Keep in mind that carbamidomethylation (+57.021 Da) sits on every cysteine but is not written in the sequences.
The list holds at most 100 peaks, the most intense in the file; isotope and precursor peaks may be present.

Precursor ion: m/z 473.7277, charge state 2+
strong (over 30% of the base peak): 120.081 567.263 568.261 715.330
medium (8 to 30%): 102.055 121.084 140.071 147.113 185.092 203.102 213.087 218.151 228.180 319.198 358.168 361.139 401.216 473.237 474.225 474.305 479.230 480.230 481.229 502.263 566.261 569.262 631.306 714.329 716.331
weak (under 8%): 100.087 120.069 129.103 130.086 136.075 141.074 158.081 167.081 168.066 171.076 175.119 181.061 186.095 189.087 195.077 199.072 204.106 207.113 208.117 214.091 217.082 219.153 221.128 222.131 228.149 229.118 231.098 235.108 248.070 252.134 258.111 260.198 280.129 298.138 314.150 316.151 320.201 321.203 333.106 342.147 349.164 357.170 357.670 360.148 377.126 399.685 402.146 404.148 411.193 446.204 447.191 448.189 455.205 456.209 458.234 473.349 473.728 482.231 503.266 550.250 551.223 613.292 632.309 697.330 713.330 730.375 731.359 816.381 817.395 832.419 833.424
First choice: ESVETPER
Estimated probability: 90%
Modifications: none; Elemental formula: C38H63N11O17; Explained intensity: 12%; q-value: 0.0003; Observed mass: 945.441 Da; Order taken from the database: E1-S2, P6-E7
Annotated peaks: a1 102.055; y1 175.119; a2 189.087; b2-H2O 199.072; b2 217.082; b3-H2O 298.138; b3 316.151; y3 401.216; precursor 2+ 473.728; y4 502.263; y4 13C 503.266; y5-H2O 613.292; y5 631.306; y5 13C 632.309; y6 730.375
Likely co-fragmented peptide: ETFSCTAK, charge 2, m/z 472.21; its peaks: y1 147.113; y2 218.151; b2 231.098; y3 319.198; y4 479.230; y5 566.261; y6 713.330

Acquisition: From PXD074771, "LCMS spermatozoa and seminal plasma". Organism: Equus caballus. Recorded for this sample: material: seminal plasma. The proteins underwent trypsin digestion. Instrument used: Q Exactive HF. Fragmentation used: HCD.